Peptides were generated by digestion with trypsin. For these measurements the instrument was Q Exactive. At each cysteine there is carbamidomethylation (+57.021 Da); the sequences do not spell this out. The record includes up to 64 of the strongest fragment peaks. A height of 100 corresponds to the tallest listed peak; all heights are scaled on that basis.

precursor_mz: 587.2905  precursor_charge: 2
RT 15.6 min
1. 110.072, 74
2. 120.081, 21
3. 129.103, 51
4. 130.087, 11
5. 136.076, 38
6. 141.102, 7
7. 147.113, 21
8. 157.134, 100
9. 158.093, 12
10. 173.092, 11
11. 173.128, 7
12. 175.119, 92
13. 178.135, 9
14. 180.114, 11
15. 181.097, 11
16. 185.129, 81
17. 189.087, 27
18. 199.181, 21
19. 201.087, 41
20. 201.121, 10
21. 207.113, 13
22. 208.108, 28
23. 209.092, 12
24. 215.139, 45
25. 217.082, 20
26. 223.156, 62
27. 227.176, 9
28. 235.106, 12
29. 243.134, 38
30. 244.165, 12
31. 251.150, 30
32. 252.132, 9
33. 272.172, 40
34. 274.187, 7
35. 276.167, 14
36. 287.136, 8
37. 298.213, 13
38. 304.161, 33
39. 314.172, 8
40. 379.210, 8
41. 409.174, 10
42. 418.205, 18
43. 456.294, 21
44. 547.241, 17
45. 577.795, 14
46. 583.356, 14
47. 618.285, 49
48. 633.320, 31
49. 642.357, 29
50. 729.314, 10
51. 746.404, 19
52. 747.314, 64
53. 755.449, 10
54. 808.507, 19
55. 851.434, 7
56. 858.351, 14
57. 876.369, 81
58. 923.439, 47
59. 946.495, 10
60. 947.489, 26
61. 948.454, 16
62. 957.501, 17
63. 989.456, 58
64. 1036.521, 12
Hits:
#1 ALLEEAENER - 99%
Modifications: none | Elemental formula: C48H80N14O20 | Mass error: -0.8 ppm | Bond coverage: 6 of 9 | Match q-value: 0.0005 | Measured neutral mass: 1172.566 Da | Order not shown by the fragments: A1-L2, A6-E7
Peak labels:
* 157.134 = a2
* 175.119 = y1
* 185.129 = b2
* 876.369 = y7
* 989.456 = y8
* 618.285 = y5
* 304.161 = y2
* 418.205 = y3
* 298.213 = b3
* 158.093 = y1-NH3
* 729.314 = y6-H2O
* 287.136 = y2-NH3